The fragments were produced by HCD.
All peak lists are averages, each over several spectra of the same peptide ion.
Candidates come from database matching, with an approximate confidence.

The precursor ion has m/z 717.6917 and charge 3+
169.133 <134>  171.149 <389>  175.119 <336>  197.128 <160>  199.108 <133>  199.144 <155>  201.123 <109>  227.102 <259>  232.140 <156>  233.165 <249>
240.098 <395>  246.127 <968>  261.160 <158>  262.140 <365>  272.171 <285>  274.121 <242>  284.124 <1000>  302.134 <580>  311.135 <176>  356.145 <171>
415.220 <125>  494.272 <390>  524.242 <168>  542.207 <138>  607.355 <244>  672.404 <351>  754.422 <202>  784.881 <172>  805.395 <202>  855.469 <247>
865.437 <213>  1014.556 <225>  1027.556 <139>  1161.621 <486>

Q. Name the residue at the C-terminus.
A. Arginine (R).

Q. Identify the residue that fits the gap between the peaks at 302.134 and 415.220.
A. The spacing of 113.086 matches leucine or isoleucine (L/I), whose residue mass is 113.084.

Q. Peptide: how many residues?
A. 20 residues long.

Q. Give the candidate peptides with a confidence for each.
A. DSVIPAPEEGETATFIYVGR
Probability correct: 99%
Not ruled out: nothing close

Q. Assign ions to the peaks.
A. y1 175.119, y2 232.140, b3-H2O 284.124, b3 302.134, int(PEE) 356.145, b4 415.220, y4 494.272, int(PAPEE) 524.242, int(PEEGE) 542.207, y5 607.355, y6 754.422, y14++ 784.881, y7 855.469, y9 1027.556

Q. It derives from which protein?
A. Lipopolysaccharide 1,6-galactosyltransferase (waaB, P27127), residues 167 to 186.

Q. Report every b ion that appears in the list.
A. b3 and b4.

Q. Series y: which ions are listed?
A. y1, y2, y4, y5, y6, y7, y9 and y14.